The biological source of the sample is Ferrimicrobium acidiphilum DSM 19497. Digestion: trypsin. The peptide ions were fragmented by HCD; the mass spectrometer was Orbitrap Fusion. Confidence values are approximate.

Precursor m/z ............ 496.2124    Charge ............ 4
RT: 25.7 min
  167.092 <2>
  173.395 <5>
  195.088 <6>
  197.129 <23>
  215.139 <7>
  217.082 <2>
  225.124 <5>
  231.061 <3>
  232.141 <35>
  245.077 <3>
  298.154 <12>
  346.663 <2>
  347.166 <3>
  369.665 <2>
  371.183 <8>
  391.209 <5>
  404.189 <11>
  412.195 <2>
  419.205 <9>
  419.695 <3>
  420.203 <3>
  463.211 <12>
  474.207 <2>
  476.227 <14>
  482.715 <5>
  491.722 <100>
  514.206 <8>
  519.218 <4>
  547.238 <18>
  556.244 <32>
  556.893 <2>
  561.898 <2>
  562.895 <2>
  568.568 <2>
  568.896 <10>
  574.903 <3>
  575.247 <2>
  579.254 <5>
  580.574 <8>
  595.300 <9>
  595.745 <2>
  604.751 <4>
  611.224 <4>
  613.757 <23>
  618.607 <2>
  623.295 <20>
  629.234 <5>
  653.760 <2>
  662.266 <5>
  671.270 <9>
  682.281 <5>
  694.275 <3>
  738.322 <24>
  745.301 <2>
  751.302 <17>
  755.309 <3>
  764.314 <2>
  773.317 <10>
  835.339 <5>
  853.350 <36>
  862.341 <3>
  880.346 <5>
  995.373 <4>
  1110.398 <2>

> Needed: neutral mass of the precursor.
With 1.00728 as the proton mass, (m/z − 1.00728) × 4 = 1980.820 Da.

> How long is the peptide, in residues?
18 residues.

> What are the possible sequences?
EIGHGFDDEGSRYDGDGR [near certain, 99%]

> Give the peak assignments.
167.09 int(GH-CO); 195.09 int(GH); 215.14 a2; 217.08 int(DE-CO); 225.12 b2-H2O; 231.06 int(DD); 232.14 y2; 245.08 int(DE); 347.17 y3; 369.67 b7-H2O^2; 404.19 y4; 419.21 b4-H2O; 419.70 y7^2; 463.21 y8^2; 476.23 b5-H2O; 482.72 y9-H2O^2; 491.72 y9^2; 519.22 y5; 547.24 y10-H2O^2; 556.24 y10^2; 580.57 y16^3; 604.75 y11-H2O^2; 613.76 y11^2; 623.30 b6-H2O; 662.27 y12-H2O^2; 671.27 y12^2; 682.28 y6; 738.32 b7-H2O; 764.31 y14-H2O^2; 773.32 y14^2; 853.35 b8-H2O

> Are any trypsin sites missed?
The peptide has 1, after R12.

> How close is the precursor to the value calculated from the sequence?
The error is +0.3 ppm, given a calculated m/z of 496.2122.

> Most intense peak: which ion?
The signal at m/z 491.722 is annotated y9^2: the last 9 residues (GSRYDGDGR), charge 2+.